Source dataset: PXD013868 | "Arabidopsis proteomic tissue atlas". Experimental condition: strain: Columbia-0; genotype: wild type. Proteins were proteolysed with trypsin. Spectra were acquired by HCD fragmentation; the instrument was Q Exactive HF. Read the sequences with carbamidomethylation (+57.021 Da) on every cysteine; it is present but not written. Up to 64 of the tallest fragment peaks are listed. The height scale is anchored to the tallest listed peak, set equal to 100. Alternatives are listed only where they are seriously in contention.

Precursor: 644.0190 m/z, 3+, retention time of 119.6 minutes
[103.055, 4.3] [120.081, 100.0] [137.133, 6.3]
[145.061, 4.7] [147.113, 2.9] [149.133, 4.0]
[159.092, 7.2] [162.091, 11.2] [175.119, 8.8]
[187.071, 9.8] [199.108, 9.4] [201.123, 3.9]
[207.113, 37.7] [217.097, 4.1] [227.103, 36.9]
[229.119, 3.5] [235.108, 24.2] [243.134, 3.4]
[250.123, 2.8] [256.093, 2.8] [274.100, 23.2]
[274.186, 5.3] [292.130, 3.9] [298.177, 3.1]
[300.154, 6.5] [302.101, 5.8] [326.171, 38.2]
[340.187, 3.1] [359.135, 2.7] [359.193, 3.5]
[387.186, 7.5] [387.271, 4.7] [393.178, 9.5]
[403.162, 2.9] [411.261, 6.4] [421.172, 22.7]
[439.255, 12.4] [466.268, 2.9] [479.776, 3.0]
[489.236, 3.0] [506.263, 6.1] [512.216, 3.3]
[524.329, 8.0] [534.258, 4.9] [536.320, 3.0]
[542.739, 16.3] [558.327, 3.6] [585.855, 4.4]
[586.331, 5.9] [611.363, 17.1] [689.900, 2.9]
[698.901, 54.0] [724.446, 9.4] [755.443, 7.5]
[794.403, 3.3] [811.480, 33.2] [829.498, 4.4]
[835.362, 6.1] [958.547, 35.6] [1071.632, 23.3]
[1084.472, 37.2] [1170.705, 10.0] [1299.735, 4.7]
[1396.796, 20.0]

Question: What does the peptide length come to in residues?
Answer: Number of residues: 17.

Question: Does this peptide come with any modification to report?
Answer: Nope.

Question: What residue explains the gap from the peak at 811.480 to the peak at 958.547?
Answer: Taking the difference yields 147.067, in agreement with phenylalanine (F), residue mass 147.068.

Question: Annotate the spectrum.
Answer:
175.119 y(1)+
274.186 y(2)+
387.271 y(3)+
524.329 y(4)+
611.363 y(5)+
724.446 y(6)+
811.480 y(7)+
958.547 y(8)+
479.776 y(8)++
1071.632 y(9)+
536.320 y(9)++
1170.705 y(10)+
585.855 y(10)++
1299.735 y(11)+
1396.796 y(12)+
698.901 y(12)++
755.443 y(13)++
235.108 b(2)+
292.130 b(3)+
421.172 b(4)+
534.258 b(5)+
689.900 y(12)-H2O++
217.097 b(2)-H2O+
403.162 b(4)-H2O+
207.113 a(2)+
393.178 a(4)+
506.263 a(5)+
145.061 int(SG)
187.071 int(GE)
199.108 int(PE-CO)
201.123 int(SL)
227.103 int(PE)
229.119 int(EV)
243.134 int(EI)
300.154 int(GEI)
326.171 int(PEV)
340.187 int(EIP)
387.186 int(SGEI)
439.255 int(IPEV)
120.081 imm F

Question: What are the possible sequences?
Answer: FSGEIPEVLFSLSHLVR
Reliability: very strong

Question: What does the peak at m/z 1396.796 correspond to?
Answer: m/z 1396.796, ion y(12)+, the last 12 residues (PEVLFSLSHLVR), charge 1+.